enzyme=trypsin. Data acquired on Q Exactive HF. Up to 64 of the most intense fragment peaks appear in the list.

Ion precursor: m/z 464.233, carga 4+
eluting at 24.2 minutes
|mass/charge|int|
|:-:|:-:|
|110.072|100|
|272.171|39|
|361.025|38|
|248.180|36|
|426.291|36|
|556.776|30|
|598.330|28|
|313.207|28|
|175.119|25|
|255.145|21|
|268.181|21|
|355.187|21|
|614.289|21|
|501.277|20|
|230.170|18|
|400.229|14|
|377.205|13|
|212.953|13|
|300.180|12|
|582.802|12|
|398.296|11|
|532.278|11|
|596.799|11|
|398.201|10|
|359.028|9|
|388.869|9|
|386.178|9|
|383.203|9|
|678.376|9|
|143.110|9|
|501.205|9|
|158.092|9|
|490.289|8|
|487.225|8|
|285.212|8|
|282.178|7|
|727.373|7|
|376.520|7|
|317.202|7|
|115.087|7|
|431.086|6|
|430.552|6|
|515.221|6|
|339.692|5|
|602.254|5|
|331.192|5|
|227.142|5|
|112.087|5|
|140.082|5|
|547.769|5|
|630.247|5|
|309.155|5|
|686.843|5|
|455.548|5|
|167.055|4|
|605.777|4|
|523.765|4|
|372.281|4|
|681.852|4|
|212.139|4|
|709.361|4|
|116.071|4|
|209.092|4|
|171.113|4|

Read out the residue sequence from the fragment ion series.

The 4+ precursor at m/z 464.233 corresponds to a neutral mass of 1852.903 Da.

y series, read from the C-terminus, beginning at water plus a proton (19.018):
y1 175.119: +156.101 = R
y2 272.171: +97.052 = P
y3 400.229: +128.058 = Q
y4 501.277: +101.048 = T
y5 598.330: +97.053 = P
y6 727.373: +129.043 = E
How far from the last y ion to MH+? 1126.54 = an unresolved gap

Starting from a proton (1.007), the b series reads from the N-terminus:
b1 377.205: +376.198 = M(+15.99) with the terminal +229.16
b2 490.289: +113.084 = L/I

Given the precursor mass, the b ion at 490.289 and the y ion at 727.373 break bonds that are 637.26 apart: an unresolved gap

The steps fix [TMT6plex]-M[Oxidation]L<637.26>EPTQPR, where a mass stands for residues that they leave open. L is written for L/I.

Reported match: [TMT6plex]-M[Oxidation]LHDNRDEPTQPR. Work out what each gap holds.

HDNRD weighs 637.257, for the gap of 637.26.
The whole peptide comes to 1852.905 Da, against 1852.903 measured.

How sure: 99%
Ion assignments: imm H = 110.072, imm R-NH3 = 112.087, y1-NH3+ = 158.092, y1+ = 175.119, tag ion = 230.170, y2-NH3+ = 255.145, y2+ = 272.171, y6-H2O++ = 355.187, b7+++ = 376.520, b1+ = 377.205, y3-NH3+ = 383.203, internal DNR = 386.178, y3+ = 400.229, b2-CH4SO+ = 426.291, y11+++ = 455.548, b2+ = 490.289, internal DNRD = 501.205, y4+ = 501.277, internal NRDE = 515.221, y9-H2O++ = 547.769, y9++ = 556.776, y5+ = 598.330, y10-NH3++ = 605.777, y10++ = 614.289, b4-CH4SO+ = 678.376, y6-H2O+ = 709.361, y6+ = 727.373